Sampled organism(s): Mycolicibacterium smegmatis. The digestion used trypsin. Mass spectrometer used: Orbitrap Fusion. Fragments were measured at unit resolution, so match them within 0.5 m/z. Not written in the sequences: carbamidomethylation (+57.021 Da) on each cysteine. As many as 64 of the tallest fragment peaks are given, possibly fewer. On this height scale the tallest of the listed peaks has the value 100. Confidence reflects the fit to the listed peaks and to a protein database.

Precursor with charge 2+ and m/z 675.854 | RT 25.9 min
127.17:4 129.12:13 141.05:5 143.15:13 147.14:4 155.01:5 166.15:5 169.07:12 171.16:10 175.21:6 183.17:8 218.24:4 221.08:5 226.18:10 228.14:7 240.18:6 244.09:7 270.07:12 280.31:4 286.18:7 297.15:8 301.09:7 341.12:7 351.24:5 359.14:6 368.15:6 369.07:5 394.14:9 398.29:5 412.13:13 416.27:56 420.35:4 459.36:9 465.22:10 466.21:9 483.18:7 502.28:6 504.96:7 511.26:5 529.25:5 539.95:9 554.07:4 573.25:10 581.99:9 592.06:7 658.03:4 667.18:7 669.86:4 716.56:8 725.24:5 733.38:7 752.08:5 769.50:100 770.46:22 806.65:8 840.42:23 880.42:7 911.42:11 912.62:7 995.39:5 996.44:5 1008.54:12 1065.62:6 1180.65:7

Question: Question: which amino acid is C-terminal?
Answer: Lysine, written K.

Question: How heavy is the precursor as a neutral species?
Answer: A neutral mass of 1349.693 Da follows from (m/z − 1.00728) × 2.

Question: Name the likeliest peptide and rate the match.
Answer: VADGPAAPVNGTGPK (very high, 99%)

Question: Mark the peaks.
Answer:
ion	m/z
y1	147.14
y2	244.09
y3	301.09
y5	459.36
y6	573.25
y8	769.50
y9	840.42
y10	911.42
y11	1008.54
y11^2	504.96
y12	1065.62
y13	1180.65
b2	171.16
b3	286.18
b6	511.26
y1-H2O	129.12
y2-H2O	226.18
a2	143.15
a5	412.13
a6	483.18
y13-H2O^2 or b7	581.99
y8 iso1	770.46

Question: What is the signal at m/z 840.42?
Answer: The peak at m/z 840.42 comes from y9, that is, the last 9 residues (APVNGTGPK), charge 1+.

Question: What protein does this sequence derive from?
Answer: Uncharacterized protein (MSMEG_4489, A0R0S3), residues 90 to 104; number of other genes with the same peptide: 1.

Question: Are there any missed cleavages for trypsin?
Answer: The peptide contains none.